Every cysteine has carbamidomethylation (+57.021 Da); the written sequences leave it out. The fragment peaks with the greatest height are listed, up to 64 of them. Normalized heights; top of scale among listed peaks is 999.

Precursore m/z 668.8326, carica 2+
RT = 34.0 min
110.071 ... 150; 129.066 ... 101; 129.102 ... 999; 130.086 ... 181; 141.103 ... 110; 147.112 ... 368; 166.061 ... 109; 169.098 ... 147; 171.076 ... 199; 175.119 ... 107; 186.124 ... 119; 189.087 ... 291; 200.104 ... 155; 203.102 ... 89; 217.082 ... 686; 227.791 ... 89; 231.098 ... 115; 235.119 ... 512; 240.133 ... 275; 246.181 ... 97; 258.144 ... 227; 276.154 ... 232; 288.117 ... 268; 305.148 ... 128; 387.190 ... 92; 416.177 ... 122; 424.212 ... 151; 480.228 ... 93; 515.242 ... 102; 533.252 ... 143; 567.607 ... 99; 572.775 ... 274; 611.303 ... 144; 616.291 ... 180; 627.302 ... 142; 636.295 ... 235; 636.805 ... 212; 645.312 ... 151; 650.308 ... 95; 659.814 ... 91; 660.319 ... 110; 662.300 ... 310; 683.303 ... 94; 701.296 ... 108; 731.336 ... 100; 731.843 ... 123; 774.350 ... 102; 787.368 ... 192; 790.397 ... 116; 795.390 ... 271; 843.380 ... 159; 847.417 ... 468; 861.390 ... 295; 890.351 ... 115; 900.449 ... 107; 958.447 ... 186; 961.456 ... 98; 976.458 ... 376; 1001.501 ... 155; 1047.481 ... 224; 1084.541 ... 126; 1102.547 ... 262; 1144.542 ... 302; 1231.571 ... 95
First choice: PHTTLHETASSR
ID confidence: confident, 99%
Other contenders: nothing close
Calculated mass: 1335.6531 Da; Mass error: -1.9 ppm; Matched intensity: 20%; Bonds covered: 6 of 11; Order not shown by the fragments: P1-H2, E7-S11
Marked peaks: b2 = 235.119; b11-H2O = 1144.542; b11-H2O++ = 572.775; y10 = 1102.547; y7 = 787.368; y9 = 1001.501; imm. H = 110.071; y11-H2O++ = 611.303; y10-H2O = 1084.541; precursor-NH3++ = 660.319; y1 = 175.119; y8 = 900.449; y6 = 650.308

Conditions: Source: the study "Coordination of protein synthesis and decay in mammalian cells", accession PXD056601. The origin of the sample is Mus musculus. Cleaved with trypsin. The measurements used Orbitrap Exploris 480 as the mass spectrometer and HCD for fragmentation.